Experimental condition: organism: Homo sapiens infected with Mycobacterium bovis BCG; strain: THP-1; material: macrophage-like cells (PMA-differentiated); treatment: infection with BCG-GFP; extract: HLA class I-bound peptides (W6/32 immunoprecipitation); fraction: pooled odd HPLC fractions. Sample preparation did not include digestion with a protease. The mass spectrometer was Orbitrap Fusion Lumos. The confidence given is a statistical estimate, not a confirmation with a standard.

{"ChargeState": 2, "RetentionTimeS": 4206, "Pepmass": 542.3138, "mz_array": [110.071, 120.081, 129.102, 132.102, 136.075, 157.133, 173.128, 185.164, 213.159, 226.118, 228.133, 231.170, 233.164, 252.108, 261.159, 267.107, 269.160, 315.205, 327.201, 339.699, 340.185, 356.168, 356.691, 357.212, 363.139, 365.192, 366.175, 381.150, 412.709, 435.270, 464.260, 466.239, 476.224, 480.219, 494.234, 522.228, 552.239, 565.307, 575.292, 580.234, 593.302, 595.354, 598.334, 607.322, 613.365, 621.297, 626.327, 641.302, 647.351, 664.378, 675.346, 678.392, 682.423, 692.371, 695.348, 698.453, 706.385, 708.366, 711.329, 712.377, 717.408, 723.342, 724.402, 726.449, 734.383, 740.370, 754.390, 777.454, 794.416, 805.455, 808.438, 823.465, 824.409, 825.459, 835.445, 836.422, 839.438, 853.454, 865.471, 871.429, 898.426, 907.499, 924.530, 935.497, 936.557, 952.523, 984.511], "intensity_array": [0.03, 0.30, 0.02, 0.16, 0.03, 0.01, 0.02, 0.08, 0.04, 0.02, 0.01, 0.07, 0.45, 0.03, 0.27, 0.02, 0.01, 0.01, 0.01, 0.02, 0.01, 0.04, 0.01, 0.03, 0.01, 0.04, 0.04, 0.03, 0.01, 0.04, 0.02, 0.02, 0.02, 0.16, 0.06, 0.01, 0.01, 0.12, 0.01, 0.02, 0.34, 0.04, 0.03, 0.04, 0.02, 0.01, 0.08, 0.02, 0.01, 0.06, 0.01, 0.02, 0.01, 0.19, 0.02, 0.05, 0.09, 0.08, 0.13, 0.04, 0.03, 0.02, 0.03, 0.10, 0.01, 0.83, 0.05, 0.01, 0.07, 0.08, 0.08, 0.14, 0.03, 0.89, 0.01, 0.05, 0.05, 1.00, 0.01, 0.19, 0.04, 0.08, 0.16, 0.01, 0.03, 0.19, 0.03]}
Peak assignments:
m/z 110.071: immonium H
m/z 120.081: immonium F
m/z 132.102: y1+
m/z 213.159: y2-H2O+
m/z 228.133: internal-NL
m/z 231.170: y2+
m/z 233.164: a2+
m/z 252.108: internal-HN
m/z 261.159: b2+
m/z 267.107: internal-EH
m/z 327.201: internal-NLV
m/z 363.139: internal-EHN-H2O
m/z 365.192: internal-HNL
m/z 366.175: internal-VEH
m/z 381.150: internal-EHN
m/z 464.260: internal-HNLV
m/z 480.219: internal-VEHN
m/z 494.234: internal-EHNL
m/z 595.354: y5+
m/z 598.334: a5+
m/z 626.327: b5+
m/z 706.385: y6-H2O+
m/z 712.377: a6+
m/z 723.342: b6-NH3+
m/z 724.402: y6+
m/z 740.370: b6+
m/z 805.455: y7-H2O+
m/z 823.465: y7+
m/z 825.459: a7+
m/z 835.445: b7-H2O+
m/z 836.422: b7-NH3+
m/z 853.454: b7+
m/z 924.530: a8+
m/z 935.497: b8-NH3+
m/z 936.557: y8+
m/z 952.523: b8+
Sequence: FLVEHNLVL (99%)
Mods: none
Error: +0.6 ppm
Matched intensity: 70%
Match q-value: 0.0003
Observed mass: 1082.613 Da
Residues the ladder does not order: none